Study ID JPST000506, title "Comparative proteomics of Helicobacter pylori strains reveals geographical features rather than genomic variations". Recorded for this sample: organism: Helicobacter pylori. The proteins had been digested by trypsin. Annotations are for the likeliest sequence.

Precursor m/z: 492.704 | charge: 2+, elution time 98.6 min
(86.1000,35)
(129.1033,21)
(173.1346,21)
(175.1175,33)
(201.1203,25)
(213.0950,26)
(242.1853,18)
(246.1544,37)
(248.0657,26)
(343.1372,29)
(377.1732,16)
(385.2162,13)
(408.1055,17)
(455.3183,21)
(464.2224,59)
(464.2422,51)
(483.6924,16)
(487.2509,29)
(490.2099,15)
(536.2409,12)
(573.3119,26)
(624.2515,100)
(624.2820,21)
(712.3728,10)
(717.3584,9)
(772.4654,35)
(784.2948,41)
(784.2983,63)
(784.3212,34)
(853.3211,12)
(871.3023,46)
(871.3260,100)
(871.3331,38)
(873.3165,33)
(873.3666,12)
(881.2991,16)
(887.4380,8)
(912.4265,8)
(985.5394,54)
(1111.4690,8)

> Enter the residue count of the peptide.
It contains 8 residues.

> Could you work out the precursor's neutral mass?
983.393 Da, from (m/z − 1.00728) × 2.

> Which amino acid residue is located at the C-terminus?
R (arginine).

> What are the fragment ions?
175.1175 y1
201.1203 b2
246.1544 y2
343.1372 b3-H2O
464.2224 y4
483.6924 p-H2O++
624.2515 y5
784.2948 y6
853.3211 y7-H2O
871.3260 y7

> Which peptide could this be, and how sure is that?
1) LSC[Carbamidomethyl]C[Carbamidomethyl]SMAR (prob. 0.99)

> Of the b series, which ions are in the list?
b2.

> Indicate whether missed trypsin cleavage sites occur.
None.

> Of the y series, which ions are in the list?
y1, y2, y4, y5, y6 and y7.